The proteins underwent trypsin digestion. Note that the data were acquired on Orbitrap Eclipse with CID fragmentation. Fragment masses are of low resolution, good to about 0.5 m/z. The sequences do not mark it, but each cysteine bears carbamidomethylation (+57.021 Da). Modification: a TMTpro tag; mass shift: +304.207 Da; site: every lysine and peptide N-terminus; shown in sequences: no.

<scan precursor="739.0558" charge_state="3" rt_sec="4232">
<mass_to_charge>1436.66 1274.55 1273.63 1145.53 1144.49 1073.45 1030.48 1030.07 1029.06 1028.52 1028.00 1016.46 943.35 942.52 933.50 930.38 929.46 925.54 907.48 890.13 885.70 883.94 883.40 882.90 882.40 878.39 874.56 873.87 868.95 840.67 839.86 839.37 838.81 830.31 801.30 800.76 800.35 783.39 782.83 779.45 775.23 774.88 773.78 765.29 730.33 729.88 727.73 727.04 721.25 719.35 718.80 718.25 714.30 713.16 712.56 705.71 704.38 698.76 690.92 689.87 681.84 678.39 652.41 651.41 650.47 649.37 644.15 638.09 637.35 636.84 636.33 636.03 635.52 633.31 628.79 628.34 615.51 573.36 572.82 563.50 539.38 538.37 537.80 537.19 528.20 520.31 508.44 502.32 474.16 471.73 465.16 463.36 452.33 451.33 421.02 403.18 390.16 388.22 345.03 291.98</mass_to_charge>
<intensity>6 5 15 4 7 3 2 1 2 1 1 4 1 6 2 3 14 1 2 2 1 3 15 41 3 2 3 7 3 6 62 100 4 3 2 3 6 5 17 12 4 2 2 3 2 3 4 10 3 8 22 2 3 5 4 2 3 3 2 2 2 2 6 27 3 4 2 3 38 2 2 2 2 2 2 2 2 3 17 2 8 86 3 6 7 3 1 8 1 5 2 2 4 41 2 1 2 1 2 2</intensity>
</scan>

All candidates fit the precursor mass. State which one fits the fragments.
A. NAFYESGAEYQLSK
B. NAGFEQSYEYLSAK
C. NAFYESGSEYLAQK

A, namely NAFYESGAEYQLSK. Matched b and y ion counts: 16 for A, 3 for B and 10 for C.

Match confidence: secure, 99%
Assignments:
451.33 → y1
538.37 → y2
651.41 → y3
779.45 → y4
942.52 → y5
471.73 → y5^2
800.35 → b4
929.46 → b5
1016.46 → b6
1073.45 → b7
1144.49 → b8
572.82 → b8^2
1273.63 → b9
1436.66 → b10
718.80 → b10^2
782.83 → b11^2
839.37 → b12^2
882.90 → b13^2
520.31 → y2-18
637.35 → b3 or b9^2
452.33 → y1 M+1
539.38 → y2 M+1
652.41 → y3 M+1
930.38 → b5 M+1
943.35 → y5 M+1
1145.53 → b8 M+1
1274.55 → b9 M+1